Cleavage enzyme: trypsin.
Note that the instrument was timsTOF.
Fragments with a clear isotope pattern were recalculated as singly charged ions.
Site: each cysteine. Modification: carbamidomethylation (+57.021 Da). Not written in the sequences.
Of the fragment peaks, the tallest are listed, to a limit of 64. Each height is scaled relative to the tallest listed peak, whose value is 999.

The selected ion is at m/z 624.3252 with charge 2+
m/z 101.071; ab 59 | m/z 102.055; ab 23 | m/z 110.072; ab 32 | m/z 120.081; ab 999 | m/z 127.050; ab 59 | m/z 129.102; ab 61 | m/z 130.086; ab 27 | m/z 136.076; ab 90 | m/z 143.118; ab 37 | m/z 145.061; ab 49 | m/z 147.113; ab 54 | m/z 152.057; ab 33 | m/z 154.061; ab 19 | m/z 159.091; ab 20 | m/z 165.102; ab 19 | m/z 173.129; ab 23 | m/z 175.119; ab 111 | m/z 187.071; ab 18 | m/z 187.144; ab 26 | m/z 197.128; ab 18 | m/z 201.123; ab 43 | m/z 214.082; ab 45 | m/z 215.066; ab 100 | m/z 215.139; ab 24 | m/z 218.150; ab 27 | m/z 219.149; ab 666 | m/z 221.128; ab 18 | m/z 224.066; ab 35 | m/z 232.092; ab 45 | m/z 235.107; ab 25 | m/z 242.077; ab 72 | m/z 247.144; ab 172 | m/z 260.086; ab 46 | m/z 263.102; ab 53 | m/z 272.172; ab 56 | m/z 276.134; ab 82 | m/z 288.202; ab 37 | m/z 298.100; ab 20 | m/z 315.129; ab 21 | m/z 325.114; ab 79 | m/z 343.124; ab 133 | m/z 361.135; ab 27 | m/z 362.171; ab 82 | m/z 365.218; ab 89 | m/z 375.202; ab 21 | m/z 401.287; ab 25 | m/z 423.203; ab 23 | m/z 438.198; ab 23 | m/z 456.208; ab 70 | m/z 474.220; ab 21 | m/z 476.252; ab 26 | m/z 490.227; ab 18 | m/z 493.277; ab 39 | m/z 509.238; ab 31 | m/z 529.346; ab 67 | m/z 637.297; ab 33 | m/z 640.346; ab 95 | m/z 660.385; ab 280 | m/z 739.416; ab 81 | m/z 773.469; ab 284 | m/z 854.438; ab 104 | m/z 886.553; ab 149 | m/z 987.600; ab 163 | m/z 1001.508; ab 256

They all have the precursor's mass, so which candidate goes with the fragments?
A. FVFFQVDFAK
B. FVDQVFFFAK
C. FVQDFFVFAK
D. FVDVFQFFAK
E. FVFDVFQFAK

E fits best. How many b and y ions does each candidate match? 6 for A, 7 for B, 8 for C, 7 for D and 10 for E.

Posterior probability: 99%
Explained peaks: {"y1": 147.11, "y2": 218.15, "y3": 365.22, "y4": 493.28, "y5": 640.35, "y6": 739.42, "y7": 854.44, "y8": 1001.51, "b2": 247.14, "b4": 509.24, "y1-H2O": 129.10, "y1-NH3": 130.09, "y2-NH3": 201.12, "y4-NH3": 476.25, "a2": 219.15, "int(FD-CO)": 235.11, "int(FD)": 263.10, "int(FQ)": 276.13, "int(VFD)": 362.17, "int(VFQ)": 375.20, "int(FQF)": 423.20, "int(DVFQ)": 490.23, "Q immonium": 101.07, "F immonium": 120.08}